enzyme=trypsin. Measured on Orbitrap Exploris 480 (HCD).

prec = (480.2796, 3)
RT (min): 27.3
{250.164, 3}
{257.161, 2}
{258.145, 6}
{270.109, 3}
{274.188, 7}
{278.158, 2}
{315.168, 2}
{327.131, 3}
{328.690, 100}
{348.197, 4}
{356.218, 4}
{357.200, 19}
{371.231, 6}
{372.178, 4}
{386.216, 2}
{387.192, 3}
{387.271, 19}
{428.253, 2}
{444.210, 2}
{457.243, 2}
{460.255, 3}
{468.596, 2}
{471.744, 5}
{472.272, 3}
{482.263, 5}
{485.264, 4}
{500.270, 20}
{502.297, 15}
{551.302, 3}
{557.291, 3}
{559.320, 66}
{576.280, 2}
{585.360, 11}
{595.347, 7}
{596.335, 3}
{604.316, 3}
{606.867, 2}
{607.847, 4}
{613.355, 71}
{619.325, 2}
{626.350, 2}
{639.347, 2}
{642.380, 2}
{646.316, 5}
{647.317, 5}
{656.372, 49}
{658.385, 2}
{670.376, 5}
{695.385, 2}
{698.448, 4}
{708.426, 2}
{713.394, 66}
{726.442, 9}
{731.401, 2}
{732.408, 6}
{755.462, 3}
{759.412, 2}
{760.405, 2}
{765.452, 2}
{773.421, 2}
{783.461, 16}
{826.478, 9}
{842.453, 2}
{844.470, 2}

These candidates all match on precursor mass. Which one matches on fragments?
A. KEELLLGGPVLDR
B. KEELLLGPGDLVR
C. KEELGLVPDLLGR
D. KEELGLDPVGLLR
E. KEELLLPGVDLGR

KEELLLGPGDLVR, option B.

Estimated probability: 99%
Labelled peaks:
y2 274.188
y3 387.271
y4 502.297
y5 559.320
y6 656.372
y6^2 328.690
y7 713.394
y7^2 357.200
y8 826.478
b2 258.145
b3 387.192
b4 500.270
b5 613.355
b6 726.442
b7 783.461
y2-NH3 257.161
y6-NH3 639.347
y7-H2O 695.385
y7-H2O^2 348.197
b4-H2O 482.263
b5-H2O 595.347
b6-H2O 708.426
b7-H2O 765.452
a5 585.360
a6 698.448
a7 755.462
PGD internal 270.109
GPGD internal 327.131
ELL internal 356.218
EEL internal 372.178
EELL internal 485.264